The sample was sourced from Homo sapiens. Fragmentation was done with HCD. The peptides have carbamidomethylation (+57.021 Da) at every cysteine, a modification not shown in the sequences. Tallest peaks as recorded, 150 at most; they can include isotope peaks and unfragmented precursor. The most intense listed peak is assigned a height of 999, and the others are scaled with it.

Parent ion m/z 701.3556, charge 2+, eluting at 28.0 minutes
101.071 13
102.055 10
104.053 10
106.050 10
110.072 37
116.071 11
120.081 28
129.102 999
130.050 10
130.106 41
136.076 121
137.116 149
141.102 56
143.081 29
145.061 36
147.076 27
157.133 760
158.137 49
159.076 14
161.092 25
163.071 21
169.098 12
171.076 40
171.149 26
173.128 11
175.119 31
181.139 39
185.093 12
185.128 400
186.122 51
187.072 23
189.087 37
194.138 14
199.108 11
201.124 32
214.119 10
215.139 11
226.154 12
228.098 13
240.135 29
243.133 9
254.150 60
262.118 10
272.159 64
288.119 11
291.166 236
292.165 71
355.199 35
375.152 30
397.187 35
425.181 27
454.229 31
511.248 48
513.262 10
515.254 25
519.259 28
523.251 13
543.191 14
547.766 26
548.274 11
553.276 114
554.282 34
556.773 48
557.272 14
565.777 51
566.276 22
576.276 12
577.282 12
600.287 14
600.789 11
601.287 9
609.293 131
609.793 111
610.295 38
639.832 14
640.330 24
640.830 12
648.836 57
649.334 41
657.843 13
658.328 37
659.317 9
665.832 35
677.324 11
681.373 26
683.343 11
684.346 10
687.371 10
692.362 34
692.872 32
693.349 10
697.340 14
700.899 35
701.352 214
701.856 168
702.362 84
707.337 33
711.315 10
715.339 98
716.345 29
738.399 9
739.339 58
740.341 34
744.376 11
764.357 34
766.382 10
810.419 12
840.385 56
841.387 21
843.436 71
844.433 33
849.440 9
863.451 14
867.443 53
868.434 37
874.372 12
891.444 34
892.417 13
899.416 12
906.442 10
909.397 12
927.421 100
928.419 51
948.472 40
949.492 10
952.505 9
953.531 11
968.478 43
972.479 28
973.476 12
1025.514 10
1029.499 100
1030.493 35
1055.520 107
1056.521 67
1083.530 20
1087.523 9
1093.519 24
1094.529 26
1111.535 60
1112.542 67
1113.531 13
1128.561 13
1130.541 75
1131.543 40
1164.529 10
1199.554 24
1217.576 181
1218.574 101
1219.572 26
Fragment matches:
  157.133 a2
  185.128 b2
  291.166 y3
  701.352 precursor^2
  1217.576 y12
  701.856 precursor^2 isotope
  609.293 y12^2
  136.076 immonium Y
  609.793 y12^2 isotope
  1218.574 y12 isotope
  1029.499 y10
  715.339 y7
  702.362 precursor^2 2nd isotope
  1130.541 y11
  292.165 int YK
  843.436 y8
  1112.542 y11-18
  272.159 b3
  1111.535 b11
  254.150 b3-18
  648.836 b13^2
  565.777 y11^2
  186.122 int KG
  158.137 a2 isotope
  556.773 y11-18^2
  511.248 y5
  649.334 b13^2 isotope
  948.472 b10
  171.076 int ST-18
  1131.543 y11 isotope
  610.295 y12^2 2nd isotope
  189.087 int ST
  145.061 y2-18
  355.199 b4-18
  665.832 y13^2
  1030.493 y10 isotope
  844.433 y8 isotope
  201.124 int LS
  454.229 y4
  375.152 int STGE
  716.345 y7 isotope
  120.081 immonium F
  972.479 y9
  425.181 int GFGY
  1219.572 y12 2nd isotope
  547.766 b11-17^2
  1094.529 b11-18 isotope
  515.254 y10^2
  161.092 int ST-28
  1199.554 y12-18
  1093.519 b11-18
  187.072 int GE
  566.276 y11^2 isotope
  163.071 y2
  557.272 y11-18^2 isotope
  600.287 y12-18^2
  159.076 int TG
  639.832 b13-18^2
  1113.531 y11-17
  973.476 y9 isotope
  600.789 y12-18^2 isotope
  173.128 int LS-28
  288.119 int TGE
  106.050 y1
  262.118 int GFG
  102.055 immonium E
  687.371 b7
  601.287 y12-18^2 2nd isotope
Interpretation: ALSTGEKGFGYKGS [99%]
Modified residues: none
Theoretical neutral mass: 1400.6936 Da
Explained intensity: 59%
Source protein: Peptidyl-prolyl cis-trans isomerase A (PPIA, P62937)
Protein positions: 38-51
Species: Homo sapiens
Observed mass: 1400.697 Da
Stretches of unproven order: G8-F9